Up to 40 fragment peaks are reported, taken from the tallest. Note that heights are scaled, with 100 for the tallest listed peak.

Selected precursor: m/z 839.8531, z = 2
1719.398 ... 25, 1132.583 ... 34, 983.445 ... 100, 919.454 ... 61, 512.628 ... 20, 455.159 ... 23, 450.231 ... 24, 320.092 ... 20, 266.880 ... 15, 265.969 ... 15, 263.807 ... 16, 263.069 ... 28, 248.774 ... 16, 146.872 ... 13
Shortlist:
  DM(ox)GYNVSLM(ox)ADSTSR [0.90]
Theoretical neutral mass: 1677.6974 Da | Mass error: -3.4 ppm | Intensity explained: 57%
Fragment ions:
- 983.445: y9
- 919.454: y9-CH4SO
- 263.069: b2
- 450.231: y4
- 320.092: b3

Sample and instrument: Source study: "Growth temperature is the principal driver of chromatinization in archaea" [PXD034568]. Conditions of this sample: organism: Methanomassiliicoccus luminyensis; strain: DSM 25720; material: cells; extract: whole cell extract; time: 10 days growth. Digestion of the proteins employed trypsin. Precursors were fragmented using HCD; instrument: Q Exactive.